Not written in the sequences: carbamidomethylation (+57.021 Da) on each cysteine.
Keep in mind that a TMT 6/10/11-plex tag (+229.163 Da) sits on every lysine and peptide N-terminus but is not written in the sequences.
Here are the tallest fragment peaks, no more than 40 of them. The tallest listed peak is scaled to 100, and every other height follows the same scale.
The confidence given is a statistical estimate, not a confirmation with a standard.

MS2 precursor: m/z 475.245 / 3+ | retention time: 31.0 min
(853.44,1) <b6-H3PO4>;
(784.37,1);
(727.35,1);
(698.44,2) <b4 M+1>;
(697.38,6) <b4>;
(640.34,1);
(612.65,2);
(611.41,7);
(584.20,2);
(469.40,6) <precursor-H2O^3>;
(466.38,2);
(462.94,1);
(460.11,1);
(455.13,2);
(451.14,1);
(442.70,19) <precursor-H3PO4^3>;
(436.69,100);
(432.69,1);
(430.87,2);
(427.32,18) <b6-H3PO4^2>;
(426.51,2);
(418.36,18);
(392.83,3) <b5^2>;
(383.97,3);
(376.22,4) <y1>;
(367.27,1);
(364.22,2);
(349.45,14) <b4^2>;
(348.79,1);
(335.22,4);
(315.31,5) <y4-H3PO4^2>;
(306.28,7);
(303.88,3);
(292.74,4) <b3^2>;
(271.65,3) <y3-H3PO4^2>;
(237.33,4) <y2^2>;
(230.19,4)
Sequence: HGCLSS(+79.97)PK (very high, 99%)
Mods: phosphorylation on S6 | Molecular formula: C52[13C]8H101N14[15N]2O19PS | Share of listed intensity explained: 34% | Backbone bonds with an ion: 5 of 7 | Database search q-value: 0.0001 | Organism: Mus musculus

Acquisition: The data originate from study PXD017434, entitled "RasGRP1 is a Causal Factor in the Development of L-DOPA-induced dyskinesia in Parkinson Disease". The sample analysed here came from Mus musculus. The sample: material: striatum; treatment: L-DOPA; extract: phosphopeptide enrichment (Fe-NTA). The peptides come from proteins digested with trypsin. Note that the data were acquired on Orbitrap Fusion with CID fragmentation. MS2 resolution: low (0.5 m/z tolerance).